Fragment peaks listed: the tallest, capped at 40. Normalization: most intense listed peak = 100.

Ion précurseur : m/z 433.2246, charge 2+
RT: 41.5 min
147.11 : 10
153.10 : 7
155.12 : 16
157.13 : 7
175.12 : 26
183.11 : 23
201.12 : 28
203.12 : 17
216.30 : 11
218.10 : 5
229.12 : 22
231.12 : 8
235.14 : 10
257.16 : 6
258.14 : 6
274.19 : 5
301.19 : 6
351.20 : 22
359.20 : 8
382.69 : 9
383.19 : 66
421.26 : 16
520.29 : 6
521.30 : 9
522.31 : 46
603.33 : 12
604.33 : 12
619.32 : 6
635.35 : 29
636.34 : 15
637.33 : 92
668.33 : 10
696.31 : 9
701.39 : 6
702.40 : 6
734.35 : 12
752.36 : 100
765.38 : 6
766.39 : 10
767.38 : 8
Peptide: LDDTFVR
How sure: high
Modifications: none
Chemical formula: C38H60N10O13
Share of listed intensity explained: 49%
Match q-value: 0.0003
Taxon: Bos taurus
Observed mass: 864.435 Da
Residues the ladder does not order: none
Interpreted peaks:
  175.12 y1
  201.12 a2
  229.12 b2
  257.16 y2-NH3
  274.19 y2
  421.26 y3
  522.31 y4
  619.32 y5-H2O
  637.33 y5
  734.35 y6-H2O
  752.36 y6

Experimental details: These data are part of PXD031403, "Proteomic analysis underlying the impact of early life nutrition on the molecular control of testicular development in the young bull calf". The sample originates from Bos taurus. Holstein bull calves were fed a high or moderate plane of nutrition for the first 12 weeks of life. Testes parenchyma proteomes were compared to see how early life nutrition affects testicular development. Experimental condition: material: testes parenchyma. The digest was prepared with trypsin. These are HCD spectra acquired on Q Exactive.